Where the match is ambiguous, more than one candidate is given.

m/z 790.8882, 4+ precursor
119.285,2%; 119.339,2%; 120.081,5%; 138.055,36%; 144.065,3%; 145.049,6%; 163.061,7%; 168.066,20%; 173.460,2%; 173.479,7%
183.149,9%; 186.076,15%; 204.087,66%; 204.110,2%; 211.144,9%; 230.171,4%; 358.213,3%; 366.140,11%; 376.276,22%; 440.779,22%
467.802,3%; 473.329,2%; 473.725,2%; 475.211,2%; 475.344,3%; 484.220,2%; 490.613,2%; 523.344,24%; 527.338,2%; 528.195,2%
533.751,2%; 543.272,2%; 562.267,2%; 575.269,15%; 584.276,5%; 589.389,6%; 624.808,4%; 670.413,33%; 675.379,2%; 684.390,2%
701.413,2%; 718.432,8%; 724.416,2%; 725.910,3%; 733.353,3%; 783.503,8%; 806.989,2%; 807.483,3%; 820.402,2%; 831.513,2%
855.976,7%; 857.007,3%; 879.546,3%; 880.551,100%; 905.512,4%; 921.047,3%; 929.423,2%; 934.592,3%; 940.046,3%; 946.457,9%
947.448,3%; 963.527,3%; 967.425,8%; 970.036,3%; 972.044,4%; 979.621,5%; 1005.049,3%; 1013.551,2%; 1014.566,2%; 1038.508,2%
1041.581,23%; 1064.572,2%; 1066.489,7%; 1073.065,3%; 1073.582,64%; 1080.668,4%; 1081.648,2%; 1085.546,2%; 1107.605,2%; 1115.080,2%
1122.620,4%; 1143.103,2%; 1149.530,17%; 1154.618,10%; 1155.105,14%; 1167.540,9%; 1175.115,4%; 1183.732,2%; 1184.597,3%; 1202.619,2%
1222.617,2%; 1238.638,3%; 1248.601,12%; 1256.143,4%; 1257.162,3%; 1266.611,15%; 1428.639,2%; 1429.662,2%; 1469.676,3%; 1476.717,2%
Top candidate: [+229.1629]-ANDSM[+15.9949]VTVPLFFK[+229.1629] with an N-glycan of about 1216 Da, composition not settled, taking the precursor as the M+1 isotope peak, probability 90%
Neutral mass: 3159.524 Da
What each peak is:
y_5 880.551
oxonium HexNAc 204.087
Y1^2+ 1073.582
oxonium HexNAc fragment 138.055
y_3 670.413
y_2 523.344
y_1 376.276
y_5^2+ 440.779
oxonium HexNAc-2H2O 168.066
oxonium HexNAc-H2O 186.076
oxonium HexHexNAc 366.140
int(PL) 211.144
b_7-H2O 946.457
int(PL-CO) 183.149
y_4 783.503
y_6 979.621
imm(F) 120.081
Y0^2+ 972.044
intact tag 230.171
Y2^2+ 1175.115
Y3^2+ 1256.143
y_7 1080.668
oxonium HexNAc fragment 144.065
int(PLF) 358.213
oxonium Hex2HexNAc 528.195

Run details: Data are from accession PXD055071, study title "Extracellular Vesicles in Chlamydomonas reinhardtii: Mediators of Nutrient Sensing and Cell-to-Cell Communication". Origin (species): Chlamydomonas reinhardtii. Sample details: material: extracellular vesicles from culture medium. The enzyme used for digestion was trypsin. Measured on Orbitrap Fusion (HCD).